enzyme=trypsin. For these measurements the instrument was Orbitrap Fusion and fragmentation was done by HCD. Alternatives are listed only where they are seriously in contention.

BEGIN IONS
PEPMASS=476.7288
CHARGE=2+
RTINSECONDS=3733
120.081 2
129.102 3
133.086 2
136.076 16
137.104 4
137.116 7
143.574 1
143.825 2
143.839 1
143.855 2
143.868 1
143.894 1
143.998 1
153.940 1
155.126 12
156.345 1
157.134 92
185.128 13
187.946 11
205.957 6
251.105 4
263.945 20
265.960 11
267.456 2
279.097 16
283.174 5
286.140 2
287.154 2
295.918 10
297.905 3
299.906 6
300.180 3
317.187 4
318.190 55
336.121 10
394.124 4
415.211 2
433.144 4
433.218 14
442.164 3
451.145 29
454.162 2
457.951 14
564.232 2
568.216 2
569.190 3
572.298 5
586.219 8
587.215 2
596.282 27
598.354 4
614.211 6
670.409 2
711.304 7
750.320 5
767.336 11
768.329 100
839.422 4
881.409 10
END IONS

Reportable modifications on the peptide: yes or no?
Yes. Modification entry: a heavy SILAC label on K8.

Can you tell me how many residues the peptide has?
8 residues long.

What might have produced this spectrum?
1. ALGDYDYK[+8.0142] [99%]

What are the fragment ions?
mz,ion
155.13,y1
318.19,y2
433.22,y3
596.28,y4
711.30,y5
768.33,y6
881.41,y7
185.13,b2
137.12,y1-H2O
300.18,y2-H2O
415.21,y3-H2O
750.32,y6-H2O
157.13,a2
279.10,int(DY)
286.14,int(LGD)
336.12,int(GDY)
394.12,int(DYD)
451.15,int(GDYD)
136.08,imm Y

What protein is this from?
Protein phosphatase 1B (PPM1B, O75688), residues 201 to 208.

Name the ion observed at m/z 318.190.
Identity of m/z 318.190: y2 - the last 2 residues (YK), charge 1+.

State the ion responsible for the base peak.
You are looking at y6 at m/z 768.329, which corresponds to the last 6 residues (GDYDYK), charge 1+.